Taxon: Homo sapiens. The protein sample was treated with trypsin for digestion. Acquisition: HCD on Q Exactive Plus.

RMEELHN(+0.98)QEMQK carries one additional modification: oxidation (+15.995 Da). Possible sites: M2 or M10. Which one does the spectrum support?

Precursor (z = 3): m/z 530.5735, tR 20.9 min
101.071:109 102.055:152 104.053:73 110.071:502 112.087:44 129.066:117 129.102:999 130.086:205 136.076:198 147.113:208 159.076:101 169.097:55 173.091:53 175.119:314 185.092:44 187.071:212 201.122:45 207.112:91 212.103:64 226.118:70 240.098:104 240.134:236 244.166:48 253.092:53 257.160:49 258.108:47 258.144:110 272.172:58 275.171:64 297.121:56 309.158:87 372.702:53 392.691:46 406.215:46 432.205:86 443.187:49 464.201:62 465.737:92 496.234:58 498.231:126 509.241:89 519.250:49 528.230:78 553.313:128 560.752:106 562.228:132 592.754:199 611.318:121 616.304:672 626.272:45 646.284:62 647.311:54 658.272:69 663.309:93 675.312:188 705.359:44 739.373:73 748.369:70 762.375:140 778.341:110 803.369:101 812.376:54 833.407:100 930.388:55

M2 is the modified position, so the peptide reads RM(+15.99)EELHN(+0.98)QEMQK. The assignment to M2 agrees with b4 at 562.228, b9²⁺ at 592.754 and b5 at 675.312, while the assignment to M10 does not.

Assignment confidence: 99%
Assignments: 129.10 y1-H2O, 110.07 immonium H, 147.11 y1, 130.09 y1-NH3, 592.75 b9²⁺, 675.31 b5, 102.06 immonium E, 562.23 b4, 498.23 b4-CH4SO, 611.32 b5-CH4SO, 258.14 y2-NH3, 778.34 y6, 101.07 immonium Q, 663.31 y5, 509.24 p-CH4SO³⁺, 528.23 b8²⁺, 104.05 immonium M, 748.37 b6-CH4SO, 658.27 b10²⁺, 275.17 y2, 646.28 y5-NH3, 464.20 b7²⁺, 812.38 b6, 257.16 y2-H2O, 406.22 y3, 112.09 immonium R-NH3